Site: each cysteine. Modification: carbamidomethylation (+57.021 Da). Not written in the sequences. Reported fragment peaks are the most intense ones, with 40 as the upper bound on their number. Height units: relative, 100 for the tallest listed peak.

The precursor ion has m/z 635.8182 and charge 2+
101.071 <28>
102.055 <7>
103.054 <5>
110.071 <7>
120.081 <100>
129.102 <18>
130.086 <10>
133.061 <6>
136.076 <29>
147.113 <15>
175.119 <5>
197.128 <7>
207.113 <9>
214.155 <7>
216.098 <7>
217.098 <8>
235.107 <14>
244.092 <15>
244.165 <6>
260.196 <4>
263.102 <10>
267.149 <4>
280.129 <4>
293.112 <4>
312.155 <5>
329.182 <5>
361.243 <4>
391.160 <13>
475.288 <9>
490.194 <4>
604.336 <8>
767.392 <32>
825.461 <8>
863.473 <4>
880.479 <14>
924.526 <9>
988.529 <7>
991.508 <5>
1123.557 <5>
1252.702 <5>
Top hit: FDQIYENTLK (0.99)
Modified residues: none
Monoisotopic mass: 1269.6241 Da
Error: -1.8 ppm
Bond coverage: 8 of 9
Source protein: Small ribosomal subunit protein uS9m (MEDL_66550, A0A8S3VC88)
Position in protein: 195-204
Species: Mytilus edulis
Neutral mass: 1269.622 Da
Residues whose order the peaks leave open: Y5-E6
Assigned peaks: y1 at 147.113; y2 at 260.196; y3 at 361.243; y4 at 475.288; y6 at 767.392; y7 at 880.479; y9 at 1123.557; b2 at 263.102; b3 at 391.160; y1-H2O at 129.102; y1-NH3 at 130.086; y8-NH3 at 991.508; a2 at 235.107; internal-NT at 216.098; internal-DQ at 244.092; internal-YE at 293.112; internal-NTL at 329.182; imm(Q) at 101.071; imm(E) at 102.055; imm(F) at 120.081; imm(Y) at 136.076

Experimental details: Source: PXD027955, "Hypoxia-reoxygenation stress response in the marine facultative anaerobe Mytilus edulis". Taxon: Mytilus edulis. Sample conditions: material: digestive gland mitochondria; extract: phosphoprotein enrichment; treatment: normoxic control. Digestion was done with trypsin. The measurements were made on Q Exactive.